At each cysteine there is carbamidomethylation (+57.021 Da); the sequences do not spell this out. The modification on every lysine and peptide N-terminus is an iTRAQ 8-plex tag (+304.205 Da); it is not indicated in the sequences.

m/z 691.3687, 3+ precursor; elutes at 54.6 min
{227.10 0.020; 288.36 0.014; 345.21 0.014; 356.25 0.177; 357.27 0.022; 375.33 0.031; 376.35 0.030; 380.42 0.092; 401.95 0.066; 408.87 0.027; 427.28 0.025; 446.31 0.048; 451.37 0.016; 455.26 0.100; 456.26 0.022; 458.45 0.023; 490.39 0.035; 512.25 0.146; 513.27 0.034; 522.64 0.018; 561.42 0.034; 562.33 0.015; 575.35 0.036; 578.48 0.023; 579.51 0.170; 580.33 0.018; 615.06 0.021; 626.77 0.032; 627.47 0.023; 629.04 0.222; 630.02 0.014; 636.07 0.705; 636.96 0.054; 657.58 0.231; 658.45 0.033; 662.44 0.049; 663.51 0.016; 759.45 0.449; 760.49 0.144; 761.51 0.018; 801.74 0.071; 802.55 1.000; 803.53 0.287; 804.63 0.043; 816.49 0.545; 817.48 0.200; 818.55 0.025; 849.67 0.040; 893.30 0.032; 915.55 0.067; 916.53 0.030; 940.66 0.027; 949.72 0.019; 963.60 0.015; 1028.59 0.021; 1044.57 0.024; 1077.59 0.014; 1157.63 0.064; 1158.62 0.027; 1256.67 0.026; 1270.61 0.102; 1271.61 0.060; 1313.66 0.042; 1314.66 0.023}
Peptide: ANAQIPEEVGPSEASLR, probability 0.99
Modifications: only the fixed ones | Formula: C81[13C]7H146N25[15N]O31 | Calculated monoisotopic mass: 2071.0853 Da | Mass error: -0.5 ppm | Share of listed intensity explained: 81% | Cleavages seen: 12 of 16 | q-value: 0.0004 | Precursor neutral mass: 2071.084 Da | Order not shown by the fragments: Q4-I5, P6-E7, S15-R17
Ion assignments:
y3	375.33
b1	376.35
y7(2+)	380.42
y8(2+)	408.87
y4	446.31
y9(2+)	458.45
b2	490.39
b3	561.42
b3 M+1	562.33
y5	575.35
y11-H2O(2+)	578.48
b8(2+)	579.51
b9(2+)	629.04
y12(2+)	636.07
b10(2+)	657.58
y6	662.44
y6 M+1	663.51
y7	759.45
y7 M+1	760.49
b5	802.55
b5 M+1	803.53
y8	816.49
y8 M+1	817.48
y9	915.55
y9 M+1	916.53
b16-H2O(2+)	940.66
b7	1028.59
y10	1044.57
b8	1157.63
b8 M+1	1158.62
b9	1256.67
y12	1270.61
y12 M+1	1271.61
b10	1313.66
b10 M+1	1314.66

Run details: organism=Rattus rattus. Sample conditions: material: INS-1E insulinoma cells; strain: INS-1E. Peptides were generated by digestion with trypsin. The fragmentation method was CID, and the measurements were made on LTQ Orbitrap Velos. Expect fragment mass errors of up to 0.5 m/z.